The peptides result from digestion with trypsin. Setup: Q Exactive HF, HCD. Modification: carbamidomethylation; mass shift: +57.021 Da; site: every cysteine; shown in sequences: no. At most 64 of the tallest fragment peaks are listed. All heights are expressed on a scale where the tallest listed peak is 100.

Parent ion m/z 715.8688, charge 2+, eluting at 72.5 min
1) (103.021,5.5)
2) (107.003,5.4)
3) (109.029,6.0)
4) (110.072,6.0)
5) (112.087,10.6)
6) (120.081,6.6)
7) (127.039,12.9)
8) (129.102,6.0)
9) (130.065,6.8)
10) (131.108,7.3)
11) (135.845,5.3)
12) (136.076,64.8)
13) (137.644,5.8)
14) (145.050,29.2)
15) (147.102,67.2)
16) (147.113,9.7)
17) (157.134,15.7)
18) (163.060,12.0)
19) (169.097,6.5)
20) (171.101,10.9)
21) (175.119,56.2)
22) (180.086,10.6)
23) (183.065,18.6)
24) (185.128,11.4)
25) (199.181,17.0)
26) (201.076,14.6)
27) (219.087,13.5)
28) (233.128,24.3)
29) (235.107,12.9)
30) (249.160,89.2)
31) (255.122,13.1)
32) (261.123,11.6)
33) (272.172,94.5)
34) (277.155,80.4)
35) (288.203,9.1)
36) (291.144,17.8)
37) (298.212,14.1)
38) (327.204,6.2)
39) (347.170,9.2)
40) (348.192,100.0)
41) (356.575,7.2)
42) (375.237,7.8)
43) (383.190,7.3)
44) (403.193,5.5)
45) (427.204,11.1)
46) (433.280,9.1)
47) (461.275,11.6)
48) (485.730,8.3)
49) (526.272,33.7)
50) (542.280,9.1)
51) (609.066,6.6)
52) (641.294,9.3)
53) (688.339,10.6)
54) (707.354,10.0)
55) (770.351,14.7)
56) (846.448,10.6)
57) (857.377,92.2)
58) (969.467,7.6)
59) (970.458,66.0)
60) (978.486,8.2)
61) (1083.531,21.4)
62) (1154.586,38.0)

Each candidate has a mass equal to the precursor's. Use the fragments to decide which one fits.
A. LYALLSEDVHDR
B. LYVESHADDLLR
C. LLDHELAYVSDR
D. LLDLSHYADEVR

A - LYALLSEDVHDR. Per candidate, the matched b and y ions number 14 for A, 4 for B, 1 for C and 1 for D.

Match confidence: near certain
Fragment ions:
110.072	H immonium
112.087	R-17 immonium
136.076	Y immonium
157.134	int(AL-28)
175.119	y1
185.128	int(AL)
235.107	int(YA)
249.160	a2
277.155	b2
298.212	int(ALL)
348.192	b3
427.204	y3
433.280	a4
461.275	b4
485.730	y8^2
526.272	y4
542.280	y9^2
641.294	y5
707.354	prec-17^2
770.351	y6
857.377	y7
970.458	y8
1083.531	y9
1154.586	y10